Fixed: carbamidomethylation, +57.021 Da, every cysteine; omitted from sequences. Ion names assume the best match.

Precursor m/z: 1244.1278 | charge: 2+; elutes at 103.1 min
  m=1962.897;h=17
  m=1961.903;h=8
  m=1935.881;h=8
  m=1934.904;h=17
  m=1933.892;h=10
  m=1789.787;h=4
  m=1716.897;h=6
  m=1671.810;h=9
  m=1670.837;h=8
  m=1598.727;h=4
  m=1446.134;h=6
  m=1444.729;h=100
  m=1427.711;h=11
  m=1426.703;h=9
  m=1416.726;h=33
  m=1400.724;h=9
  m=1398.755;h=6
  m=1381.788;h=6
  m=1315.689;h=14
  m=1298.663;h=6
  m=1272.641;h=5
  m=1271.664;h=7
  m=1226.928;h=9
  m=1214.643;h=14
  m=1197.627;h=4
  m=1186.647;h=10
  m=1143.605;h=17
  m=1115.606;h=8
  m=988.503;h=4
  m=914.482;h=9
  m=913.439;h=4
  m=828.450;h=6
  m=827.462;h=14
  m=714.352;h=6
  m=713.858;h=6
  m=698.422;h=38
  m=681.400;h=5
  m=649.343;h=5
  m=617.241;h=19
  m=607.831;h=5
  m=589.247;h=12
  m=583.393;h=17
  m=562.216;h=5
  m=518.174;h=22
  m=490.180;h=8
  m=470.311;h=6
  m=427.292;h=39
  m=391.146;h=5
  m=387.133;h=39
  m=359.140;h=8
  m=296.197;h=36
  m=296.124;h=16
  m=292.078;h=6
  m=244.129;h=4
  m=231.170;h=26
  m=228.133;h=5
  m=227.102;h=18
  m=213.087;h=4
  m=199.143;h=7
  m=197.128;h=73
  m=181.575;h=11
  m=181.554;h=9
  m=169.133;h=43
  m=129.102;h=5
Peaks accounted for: 231.170 = y(2), 427.292 = y(4), 470.311 = b(4), 583.393 = b(5), 698.422 = b(6), 827.462 = b(7), 1143.605 = b(10), 1214.643 = b(11), 607.831 = b(11)^2, 1315.689 = b(12), 1444.729 = b(13), 1670.837 = b(15), 1961.903 = b(17), 681.400 = b(6)-17, 1197.627 = b(11)-17, 1298.663 = b(12)-17, 649.343 = b(12)-18^2, 1426.703 = b(13)-18, 1427.711 = b(13)-17, 713.858 = b(13)-18^2, 714.352 = b(13)-17^2, 1115.606 = a(10), 1186.647 = a(11), 169.133 = VP-28 internal, 197.128 = VP internal, 199.143 = VV internal, 227.102 = EP internal, 292.078 = CM internal, 296.197 = VPV internal, 387.133 = PEC internal, 391.146 = CMV internal, 518.174 = PECM internal, 617.241 = PECMV internal, 1962.897 = b(17) 13C
Best match: RSILIDESTQATEPECMVPVVL
Confidence: very high
Modifications: only the fixed ones
Chemical formula: C106H179N27O37S2
Monoisotopic mass: 2486.2397 Da
Precursor error: +0.6 ppm
Matched intensity: 73%
Source protein: Regulator of nonsense transcripts 1 (UPF1, Q92900)
Protein positions: 642-663
Neutral mass: 2486.241 Da

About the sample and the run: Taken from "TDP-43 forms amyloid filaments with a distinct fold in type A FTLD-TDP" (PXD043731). The sample was sourced from Homo sapiens. Digestion was done with chymotrypsin. Setup: Orbitrap Eclipse, HCD.